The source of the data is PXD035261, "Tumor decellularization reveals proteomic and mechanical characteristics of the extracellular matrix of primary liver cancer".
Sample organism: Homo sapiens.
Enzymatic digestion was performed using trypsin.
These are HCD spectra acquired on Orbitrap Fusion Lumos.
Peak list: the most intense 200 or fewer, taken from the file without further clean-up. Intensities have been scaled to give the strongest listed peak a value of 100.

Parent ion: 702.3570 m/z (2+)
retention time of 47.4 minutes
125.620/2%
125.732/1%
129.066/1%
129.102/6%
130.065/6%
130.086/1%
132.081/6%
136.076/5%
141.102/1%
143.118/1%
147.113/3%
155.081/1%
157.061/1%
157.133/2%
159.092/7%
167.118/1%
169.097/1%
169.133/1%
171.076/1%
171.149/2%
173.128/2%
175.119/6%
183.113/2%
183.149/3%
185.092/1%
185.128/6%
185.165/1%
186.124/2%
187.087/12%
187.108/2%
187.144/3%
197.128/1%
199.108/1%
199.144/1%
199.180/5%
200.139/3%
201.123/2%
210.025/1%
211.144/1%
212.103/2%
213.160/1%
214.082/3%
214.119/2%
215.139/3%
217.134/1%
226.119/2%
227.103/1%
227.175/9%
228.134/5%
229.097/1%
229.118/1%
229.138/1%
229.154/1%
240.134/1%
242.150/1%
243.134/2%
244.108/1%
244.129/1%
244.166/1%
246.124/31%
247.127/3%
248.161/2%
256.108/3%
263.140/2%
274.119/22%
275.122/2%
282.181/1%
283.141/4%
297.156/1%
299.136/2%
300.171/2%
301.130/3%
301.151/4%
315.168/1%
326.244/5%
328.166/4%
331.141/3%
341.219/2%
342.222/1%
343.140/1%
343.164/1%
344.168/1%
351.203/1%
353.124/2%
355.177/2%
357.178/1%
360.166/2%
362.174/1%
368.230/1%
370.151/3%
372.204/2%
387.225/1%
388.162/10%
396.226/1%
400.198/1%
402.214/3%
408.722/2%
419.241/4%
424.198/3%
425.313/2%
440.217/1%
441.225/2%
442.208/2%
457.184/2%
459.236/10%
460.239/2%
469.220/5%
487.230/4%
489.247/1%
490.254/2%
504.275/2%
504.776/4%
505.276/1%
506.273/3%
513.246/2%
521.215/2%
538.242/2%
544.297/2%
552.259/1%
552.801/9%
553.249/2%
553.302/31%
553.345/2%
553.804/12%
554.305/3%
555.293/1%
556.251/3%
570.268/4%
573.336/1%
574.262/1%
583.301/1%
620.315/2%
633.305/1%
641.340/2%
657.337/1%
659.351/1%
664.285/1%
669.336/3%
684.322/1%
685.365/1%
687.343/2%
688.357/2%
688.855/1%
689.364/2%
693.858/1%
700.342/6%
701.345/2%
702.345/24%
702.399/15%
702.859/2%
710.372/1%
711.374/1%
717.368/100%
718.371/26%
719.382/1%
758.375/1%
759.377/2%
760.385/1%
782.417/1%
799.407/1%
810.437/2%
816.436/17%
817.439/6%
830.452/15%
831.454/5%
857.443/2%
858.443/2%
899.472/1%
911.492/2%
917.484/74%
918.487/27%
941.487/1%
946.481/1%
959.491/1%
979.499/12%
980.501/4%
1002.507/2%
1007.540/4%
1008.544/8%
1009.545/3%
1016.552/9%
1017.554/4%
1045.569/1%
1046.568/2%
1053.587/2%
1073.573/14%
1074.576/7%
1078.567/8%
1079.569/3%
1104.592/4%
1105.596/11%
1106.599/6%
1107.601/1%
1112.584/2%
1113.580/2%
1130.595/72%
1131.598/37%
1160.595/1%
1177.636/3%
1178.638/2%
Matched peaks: 175.119 = y1 | 419.241 = y3 | 506.273 = y4 | 620.315 = y5 | 717.368 = y6 | 830.452 = y7 | 917.484 = y8 | 1016.552 = y9 | 1073.573 = y10 | 1130.595 = y11 | 274.119 = b2 | 331.141 = b3 | 388.162 = b4 | 487.230 = b5 | 574.262 = b6 | 687.343 = b7 | 402.214 = y3-17 | 489.247 = y4-17 | 700.342 = y6-17 | 899.472 = y8-18 | 1112.584 = y11-18 | 256.108 = b2-18 | 370.151 = b4-18 | 469.220 = b5-18 | 556.251 = b6-18 | 669.336 = b7-18 | 246.124 = a2 | 360.166 = a4 | 459.236 = a5 | 659.351 = a7 | 169.097 = internal VS-18 | 173.128 = internal SI-28 | 183.113 = internal SI-18 | 183.149 = internal IP-28 | 185.092 = internal SP | 187.108 = internal VS | 201.123 = internal SI | 211.144 = internal IP | 212.103 = internal PN | 214.119 = internal GGV | 226.119 = internal GVS-18 | 244.108 = internal WG | 244.129 = internal GVS | 299.136 = internal PNS | 301.130 = internal WGG | 301.151 = internal GGVS | 400.198 = internal WGGV | 159.092 = immonium W | 247.127 = a2 iso1 | 275.122 = b2 iso1 | 460.239 = a5 iso1 | 701.345 = y6-17 iso1 | 718.371 = y6 iso1 | 831.454 = y7 iso1 | 918.487 = y8 iso1 | 1017.554 = y9 iso1 | 1074.576 = y10 iso1 | 1113.580 = y11-18 iso1 | 1131.598 = y11 iso1
Suggested sequence: SWGGVSIPNSPFR [99%]
Chemical formula: C64H94N18O18; Precursor error: +0.1 ppm; Bonds covered: 10 of 12; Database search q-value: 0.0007; From protein: Filamin-A (FLNA, P21333); Residues: 748-760; Termini: one end was not made by the enzyme; Order not shown by the fragments: S1-W2, P11-F12